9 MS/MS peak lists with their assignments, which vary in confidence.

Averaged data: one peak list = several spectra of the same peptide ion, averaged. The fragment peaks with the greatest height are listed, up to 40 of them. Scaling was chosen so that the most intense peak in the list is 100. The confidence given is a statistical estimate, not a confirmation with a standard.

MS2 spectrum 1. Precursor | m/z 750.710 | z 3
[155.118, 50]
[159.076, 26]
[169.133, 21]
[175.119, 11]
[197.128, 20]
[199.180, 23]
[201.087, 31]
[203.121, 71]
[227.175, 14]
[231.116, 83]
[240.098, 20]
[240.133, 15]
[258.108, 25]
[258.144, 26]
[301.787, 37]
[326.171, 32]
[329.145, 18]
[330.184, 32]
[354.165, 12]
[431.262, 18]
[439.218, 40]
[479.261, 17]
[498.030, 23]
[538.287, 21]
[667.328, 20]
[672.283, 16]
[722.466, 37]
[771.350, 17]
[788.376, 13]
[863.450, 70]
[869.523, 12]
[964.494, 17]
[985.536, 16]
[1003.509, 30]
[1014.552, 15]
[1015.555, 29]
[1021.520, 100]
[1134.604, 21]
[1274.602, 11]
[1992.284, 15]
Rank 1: VMVMNGGVAEQIGTPVEVYEK
Chance of being right: 0.99
Also possible: nothing close
Intensity explained: 68%
Annotation:
* 439.218 = y3
* 538.287 = y4
* 667.328 = y5
* 863.450 = y7
* 964.494 = y8
* 1021.520 = y9
* 1134.604 = y10
* 231.116 = b2
* 330.184 = b3
* 788.376 = b8
* 258.144 = y2-H2O
* 1003.509 = y9-H2O
* 672.283 = b7-NH3
* 771.350 = b8-NH3
* 203.121 = a2
* 159.076 = int GT
* 169.133 = int PV-CO
* 197.128 = int PV
* 201.087 = int AE
* 240.098 = int EQ-H2O
* 258.108 = int EQ
* 326.171 = int PVE
* 329.145 = int AEQ

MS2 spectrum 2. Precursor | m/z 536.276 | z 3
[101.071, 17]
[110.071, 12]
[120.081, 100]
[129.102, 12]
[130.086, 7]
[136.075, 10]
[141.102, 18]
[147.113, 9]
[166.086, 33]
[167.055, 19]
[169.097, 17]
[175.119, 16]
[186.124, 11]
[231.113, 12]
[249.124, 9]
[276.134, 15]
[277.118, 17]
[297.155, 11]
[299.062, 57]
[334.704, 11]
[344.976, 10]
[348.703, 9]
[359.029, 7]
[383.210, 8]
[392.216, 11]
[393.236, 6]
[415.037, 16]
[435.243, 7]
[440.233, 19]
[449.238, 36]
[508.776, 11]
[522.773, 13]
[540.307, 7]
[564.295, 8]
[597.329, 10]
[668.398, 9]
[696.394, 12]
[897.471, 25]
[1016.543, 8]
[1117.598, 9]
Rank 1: VRHFGVSNFTPAQF
Chance of being right: 0.99
Also possible: nothing close
Intensity explained: 66%
Annotation:
* 166.086 = y1
* 393.236 = b3
* 540.307 = b4
* 597.329 = b5
* 696.394 = b6
* 348.703 = b6++
* 392.216 = b7++
* 897.471 = b8
* 449.238 = b8++
* 522.773 = b9++
* 276.134 = y2-H2O
* 277.118 = y2-NH3
* 120.081 = b2-NH3++
* 383.210 = b7-H2O++
* 440.233 = b8-H2O++
* 564.295 = b10-H2O++
* 668.398 = a6
* 141.102 = int PA-CO
* 169.097 = int PA
* 231.113 = int FT-H2O
* 249.124 = int FT
* 297.155 = int PAQ
* 101.071 = imm(Q)
* 110.071 = imm(H)

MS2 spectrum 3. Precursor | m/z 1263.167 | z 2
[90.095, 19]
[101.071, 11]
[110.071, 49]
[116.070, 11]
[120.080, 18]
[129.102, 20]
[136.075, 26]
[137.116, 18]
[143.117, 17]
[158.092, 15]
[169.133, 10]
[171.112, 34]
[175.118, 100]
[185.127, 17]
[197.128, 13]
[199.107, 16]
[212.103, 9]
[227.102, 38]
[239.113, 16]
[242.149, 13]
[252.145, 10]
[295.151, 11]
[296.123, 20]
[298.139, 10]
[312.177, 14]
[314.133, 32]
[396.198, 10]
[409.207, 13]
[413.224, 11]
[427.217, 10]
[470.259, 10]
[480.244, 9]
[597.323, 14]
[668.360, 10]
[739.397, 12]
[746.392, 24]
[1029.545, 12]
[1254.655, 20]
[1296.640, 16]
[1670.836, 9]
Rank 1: VAAPESLAVLFNPARNEAYVTHR
Chance of being right: 0.90
Also possible: nothing close
Intensity explained: 81%
Annotation:
* 175.118 = y1
* 312.177 = y2
* 413.224 = y3
* 746.392 = y6
* 1029.545 = y18++
* 171.112 = b2
* 242.149 = b3
* 668.360 = b7
* 739.397 = b8
* 158.092 = y1-NH3
* 295.151 = y2-NH3
* 396.198 = y3-NH3
* 1296.640 = y11-NH3
* 1670.836 = y14-NH3
* 143.117 = a2
* 1254.655 = p-NH3++
* 185.127 = int LA
* 199.107 = int PE-CO
* 212.103 = int NP
* 227.102 = int PE
* 239.113 = int TH
* 296.123 = int PES-H2O
* 298.139 = int APE
* 314.133 = int PES
* 427.217 = int PESL
* 597.323 = int PESLAV
* 110.071 = imm(H)
* 120.080 = imm(F)
* 136.075 = imm(Y)

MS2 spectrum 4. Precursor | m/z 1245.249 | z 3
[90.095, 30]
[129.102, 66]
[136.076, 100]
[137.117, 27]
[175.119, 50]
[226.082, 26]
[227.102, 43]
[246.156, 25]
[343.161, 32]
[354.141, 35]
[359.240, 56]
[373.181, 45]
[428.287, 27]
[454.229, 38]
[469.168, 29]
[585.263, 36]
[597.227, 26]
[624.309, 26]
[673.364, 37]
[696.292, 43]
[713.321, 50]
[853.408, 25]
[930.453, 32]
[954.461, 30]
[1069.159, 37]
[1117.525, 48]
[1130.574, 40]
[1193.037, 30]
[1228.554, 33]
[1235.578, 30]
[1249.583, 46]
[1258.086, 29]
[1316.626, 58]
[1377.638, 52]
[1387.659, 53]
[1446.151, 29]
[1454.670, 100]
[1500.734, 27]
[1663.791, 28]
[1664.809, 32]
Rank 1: VQDQNQIPELNVYQCGTYQMHSLQEAQDIARN
Chance of being right: 0.60
Also possible: something unlisted - 0.40
Annotation:
* 1454.670 = y25++
* 343.161 = b3
* 585.263 = b5
* 713.321 = b6
* 1446.151 = y25-NH3++
* 696.292 = b6-NH3
* 1500.734 = b26-H2O++
* 454.229 = int PELN
* 136.076 = imm(Y)

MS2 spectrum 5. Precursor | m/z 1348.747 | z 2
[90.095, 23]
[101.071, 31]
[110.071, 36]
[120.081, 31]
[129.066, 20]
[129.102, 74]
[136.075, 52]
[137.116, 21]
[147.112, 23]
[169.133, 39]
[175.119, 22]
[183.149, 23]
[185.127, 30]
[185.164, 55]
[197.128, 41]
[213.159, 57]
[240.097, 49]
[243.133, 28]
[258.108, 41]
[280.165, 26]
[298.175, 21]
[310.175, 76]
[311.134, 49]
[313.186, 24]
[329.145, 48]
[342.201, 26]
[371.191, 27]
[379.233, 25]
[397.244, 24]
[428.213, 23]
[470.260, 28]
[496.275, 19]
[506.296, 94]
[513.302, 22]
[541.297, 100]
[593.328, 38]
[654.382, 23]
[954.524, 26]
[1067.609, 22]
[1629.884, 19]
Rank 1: VIEQAIKDGIPLSVIEAAQQSPVYK
Chance of being right: 0.90
Also possible: nothing close
Intensity explained: 83%
Annotation:
* 147.112 = y1
* 310.175 = y2
* 506.296 = y4
* 593.328 = y5
* 1629.884 = y15
* 213.159 = b2
* 342.201 = b3
* 470.260 = b4
* 541.297 = b5
* 654.382 = b6
* 954.524 = b9
* 1067.609 = b10
* 129.102 = y1-H2O
* 185.164 = a2
* 513.302 = a5
* 169.133 = int PV-CO
* 185.127 = int AI
* 197.128 = int PV
* 240.097 = int EQ-H2O
* 243.133 = int IE
* 258.108 = int EQ
* 280.165 = int PLS-H2O
* 298.175 = int PLS
* 311.134 = int EQA-H2O
* 313.186 = int QAI
* 329.145 = int EQA
* 371.191 = int IEQ
* 397.244 = int PLSV
* 101.071 = imm(Q)
* 136.075 = imm(Y)

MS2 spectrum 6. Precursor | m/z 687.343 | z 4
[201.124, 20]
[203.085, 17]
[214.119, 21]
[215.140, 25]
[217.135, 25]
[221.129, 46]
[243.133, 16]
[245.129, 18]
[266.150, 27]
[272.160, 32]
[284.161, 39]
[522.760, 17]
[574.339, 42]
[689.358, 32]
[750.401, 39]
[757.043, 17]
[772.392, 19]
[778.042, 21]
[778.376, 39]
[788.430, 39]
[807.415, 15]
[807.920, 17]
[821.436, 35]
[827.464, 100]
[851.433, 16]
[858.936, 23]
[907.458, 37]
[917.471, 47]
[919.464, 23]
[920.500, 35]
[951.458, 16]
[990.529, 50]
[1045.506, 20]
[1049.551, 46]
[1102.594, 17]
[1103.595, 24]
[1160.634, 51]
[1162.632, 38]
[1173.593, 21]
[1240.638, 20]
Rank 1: VTTIPFWHSM[+15.9949]EGELGKEVDSLAQR
Chance of being right: 0.90
Also possible: nothing close
Intensity explained: 41%
Annotation:
* 574.339 = y5
* 689.358 = y6
* 788.430 = y7
* 917.471 = y8
* 1102.594 = y10
* 951.458 = y17++
* 778.042 = y20+++
* 201.124 = b2
* 919.464 = y17-CH4SO++
* 284.161 = b3-H2O
* 827.464 = b7-H2O
* 272.160 = int SLA
* 778.376 = y20+++ M+1
* 1103.595 = y10 M+1

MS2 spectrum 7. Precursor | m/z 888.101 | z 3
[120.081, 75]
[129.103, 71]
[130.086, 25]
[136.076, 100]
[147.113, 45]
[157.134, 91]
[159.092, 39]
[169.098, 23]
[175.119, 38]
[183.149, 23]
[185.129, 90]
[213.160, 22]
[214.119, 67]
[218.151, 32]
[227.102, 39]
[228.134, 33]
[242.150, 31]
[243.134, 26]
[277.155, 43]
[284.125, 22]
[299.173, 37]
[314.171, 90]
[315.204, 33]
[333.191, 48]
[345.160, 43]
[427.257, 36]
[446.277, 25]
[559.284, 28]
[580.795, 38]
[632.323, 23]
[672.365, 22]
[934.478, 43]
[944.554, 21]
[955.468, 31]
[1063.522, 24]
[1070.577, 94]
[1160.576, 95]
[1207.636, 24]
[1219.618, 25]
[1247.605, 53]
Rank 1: VNM[+15.9949]LQYSTYSVISPEGC[+57.0215]ASILWK
Chance of being right: 0.90
Also possible: nothing close
Intensity explained: 39%
Annotation:
* 147.113 = y1
* 333.191 = y2
* 446.277 = y3
* 934.478 = y8
* 1063.522 = y9
* 1160.576 = y10
* 580.795 = y10++
* 1247.605 = y11
* 214.119 = b2
* 129.103 = y1-H2O
* 130.086 = y1-NH3
* 284.125 = int PEG
* 136.076 = imm(Y)
* 159.092 = imm(W)

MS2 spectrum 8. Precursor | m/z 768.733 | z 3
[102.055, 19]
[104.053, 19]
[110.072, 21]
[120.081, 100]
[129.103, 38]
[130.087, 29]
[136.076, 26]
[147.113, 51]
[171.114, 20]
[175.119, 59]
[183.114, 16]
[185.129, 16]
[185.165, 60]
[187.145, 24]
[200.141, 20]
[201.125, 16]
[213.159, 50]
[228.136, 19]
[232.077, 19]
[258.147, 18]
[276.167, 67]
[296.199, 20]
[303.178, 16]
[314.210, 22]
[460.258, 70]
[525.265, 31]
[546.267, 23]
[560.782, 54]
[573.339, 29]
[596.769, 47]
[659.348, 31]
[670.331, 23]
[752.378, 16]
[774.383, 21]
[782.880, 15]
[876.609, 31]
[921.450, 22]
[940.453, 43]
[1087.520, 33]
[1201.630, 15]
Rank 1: VLTLSAVMASMLFGAAAHAADTR
Chance of being right: 0.90
Also possible: nothing close
Intensity explained: 46%
Annotation:
* 175.119 = y1
* 276.167 = y2
* 670.331 = y6
* 940.453 = y10
* 1087.520 = y11
* 213.159 = b2
* 314.210 = b3
* 258.147 = y2-H2O
* 296.199 = b3-H2O
* 185.165 = a2
* 171.114 = int AV
* 183.114 = int LS-H2O
* 201.125 = int LS
* 104.053 = imm(M)
* 110.072 = imm(H)
* 120.081 = imm(F)

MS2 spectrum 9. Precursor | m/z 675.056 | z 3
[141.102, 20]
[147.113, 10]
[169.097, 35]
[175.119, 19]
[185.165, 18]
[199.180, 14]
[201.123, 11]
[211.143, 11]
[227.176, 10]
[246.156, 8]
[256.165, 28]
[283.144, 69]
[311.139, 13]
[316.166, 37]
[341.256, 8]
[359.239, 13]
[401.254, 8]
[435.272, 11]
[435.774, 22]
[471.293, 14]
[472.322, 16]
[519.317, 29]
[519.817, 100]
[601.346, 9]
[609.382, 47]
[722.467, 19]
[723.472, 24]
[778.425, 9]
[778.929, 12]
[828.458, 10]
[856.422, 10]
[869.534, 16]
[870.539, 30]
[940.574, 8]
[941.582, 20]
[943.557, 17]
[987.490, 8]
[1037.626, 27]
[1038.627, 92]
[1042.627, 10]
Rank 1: VGVIVGAEQQVAEVAQKVAK
Chance of being right: 0.90
Also possible: nothing close
Intensity explained: 11%
Annotation:
* 147.113 = y1
* 943.557 = y9
* 1042.627 = y10
* 778.425 = y15++
* 256.165 = b3
* 201.123 = y2-NH3
* 778.929 = y15++ M+1

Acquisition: Biological source: Escherichia coli. Which fragmentation method? HCD.